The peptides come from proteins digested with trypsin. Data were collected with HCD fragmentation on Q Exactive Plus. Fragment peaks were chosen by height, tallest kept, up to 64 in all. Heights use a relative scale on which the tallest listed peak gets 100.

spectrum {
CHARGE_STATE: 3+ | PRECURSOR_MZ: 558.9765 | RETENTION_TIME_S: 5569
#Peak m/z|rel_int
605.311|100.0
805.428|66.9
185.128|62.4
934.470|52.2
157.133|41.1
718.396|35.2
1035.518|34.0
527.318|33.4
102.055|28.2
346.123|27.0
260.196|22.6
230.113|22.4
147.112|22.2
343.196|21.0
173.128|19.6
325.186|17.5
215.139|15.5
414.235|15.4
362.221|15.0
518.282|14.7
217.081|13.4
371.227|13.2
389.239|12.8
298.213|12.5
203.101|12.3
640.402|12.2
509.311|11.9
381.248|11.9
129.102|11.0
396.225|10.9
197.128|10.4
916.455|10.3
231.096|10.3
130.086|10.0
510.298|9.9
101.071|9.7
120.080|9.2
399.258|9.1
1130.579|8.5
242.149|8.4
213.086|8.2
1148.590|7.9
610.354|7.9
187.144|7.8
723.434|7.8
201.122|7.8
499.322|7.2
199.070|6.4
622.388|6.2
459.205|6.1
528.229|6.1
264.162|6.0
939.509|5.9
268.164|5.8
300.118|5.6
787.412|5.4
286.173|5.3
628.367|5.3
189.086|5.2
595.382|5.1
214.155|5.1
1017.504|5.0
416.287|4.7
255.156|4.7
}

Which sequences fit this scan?
IALTQLTESLSEELK (confident)

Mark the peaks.
605.31 is y5; 805.43 is y7; 185.13 is b2; 934.47 is y8; 157.13 is a2; 718.40 is y6; 1035.52 is y9; 527.32 is b5; 102.06 is E immonium; 346.12 is internal SEE; 260.20 is y2; 230.11 is internal TQ; 147.11 is y1; 343.20 is internal LTQ; 173.13 is internal SL-CO; 325.19 is internal LTQ-H2O; 215.14 is internal LT; 414.24 is internal ALTQ; 518.28 is y4; 217.08 is internal ES; 371.23 is y3-H2O; 389.24 is y3; 298.21 is b3; 203.10 is internal TE-CO; 640.40 is b6; 509.31 is b5-H2O; 381.25 is b4-H2O; 129.10 is y1-H2O; 197.13 is internal LT-H2O; 916.46 is y8-H2O; 231.10 is internal TE; 130.09 is y1-NH3; 101.07 is Q immonium; 399.26 is b4; 242.15 is internal QL; 213.09 is internal TE-H2O; 187.14 is internal LT-CO; 723.43 is b7-H2O; 201.12 is internal SL; 499.32 is a5; 199.07 is internal ES-H2O; 622.39 is b6-H2O; 459.21 is internal LSEE; 939.51 is b9-H2O; 268.16 is internal ALT-H2O; 787.41 is y7-H2O; 286.17 is internal ALT; 189.09 is internal ES-CO; 214.16 is internal QL-CO; 1017.50 is y9-H2O

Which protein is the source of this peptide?
Uncharacterized protein (AXG93_3022s1080, A0A176VDD6), residues 233 to 247.

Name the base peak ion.
The identity of the m/z 605.311 peak is y5: the last 5 residues (SEELK), charge 1+.

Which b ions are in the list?
b2, b3, b4, b5 and b6.